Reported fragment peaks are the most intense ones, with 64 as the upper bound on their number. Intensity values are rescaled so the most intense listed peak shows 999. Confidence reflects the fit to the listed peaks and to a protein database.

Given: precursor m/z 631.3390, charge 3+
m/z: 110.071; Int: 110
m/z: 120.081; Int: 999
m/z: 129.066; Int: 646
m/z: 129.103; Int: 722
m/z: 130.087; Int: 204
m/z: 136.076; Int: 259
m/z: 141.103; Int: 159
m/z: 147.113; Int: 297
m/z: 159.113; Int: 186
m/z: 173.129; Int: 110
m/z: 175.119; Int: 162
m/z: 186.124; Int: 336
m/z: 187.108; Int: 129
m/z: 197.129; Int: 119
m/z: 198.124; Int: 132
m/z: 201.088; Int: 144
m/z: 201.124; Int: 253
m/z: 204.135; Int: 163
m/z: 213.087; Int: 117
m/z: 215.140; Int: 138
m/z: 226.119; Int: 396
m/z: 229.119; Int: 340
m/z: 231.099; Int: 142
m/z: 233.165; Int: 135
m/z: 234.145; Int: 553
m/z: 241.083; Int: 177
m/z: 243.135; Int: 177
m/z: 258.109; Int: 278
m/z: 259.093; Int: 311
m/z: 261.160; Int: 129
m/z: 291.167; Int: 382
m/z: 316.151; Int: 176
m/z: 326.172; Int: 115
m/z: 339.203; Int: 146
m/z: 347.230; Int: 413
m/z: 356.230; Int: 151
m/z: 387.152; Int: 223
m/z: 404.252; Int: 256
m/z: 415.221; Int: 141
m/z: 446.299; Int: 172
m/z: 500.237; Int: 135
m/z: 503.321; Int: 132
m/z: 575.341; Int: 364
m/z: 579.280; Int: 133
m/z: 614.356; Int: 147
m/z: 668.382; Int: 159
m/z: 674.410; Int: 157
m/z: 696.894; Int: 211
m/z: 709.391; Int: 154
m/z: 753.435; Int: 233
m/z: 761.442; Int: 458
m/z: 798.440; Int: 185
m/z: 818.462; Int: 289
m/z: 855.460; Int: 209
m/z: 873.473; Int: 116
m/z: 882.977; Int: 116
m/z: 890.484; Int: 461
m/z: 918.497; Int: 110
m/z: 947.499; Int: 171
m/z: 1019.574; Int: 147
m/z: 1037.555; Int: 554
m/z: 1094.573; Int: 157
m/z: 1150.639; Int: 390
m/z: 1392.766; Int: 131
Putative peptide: GAEELDKLFKAVEN(deam)LSK, high, 99%
Formula: C84H138N20O29
Precursor error: +0.7 ppm
Share of listed intensity explained: 34%
Backbone bonds with an ion: 7 of 16
Neutral mass: 1890.995 Da
Order taken from the database: G1-A2, D6-N14
Assigned peaks:
147.113	y1
234.145	y2
347.230	y3
1392.766	y12
696.894	y12^2+
753.435	y13^2+
129.066	b2
258.109	b3
387.152	b4
500.237	b5
129.103	y1-H2O
130.087	y1-NH3
316.151	internal N(deam)LS
120.081	F immonium

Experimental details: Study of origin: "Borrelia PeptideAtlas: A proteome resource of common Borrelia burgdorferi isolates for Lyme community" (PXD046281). The sample is from Borreliella burgdorferi. Recorded for this sample: run type: fraction series; strain: B31-5A4; extract: total proteome, high pH reversed-phase fractionation; fraction: fraction 6.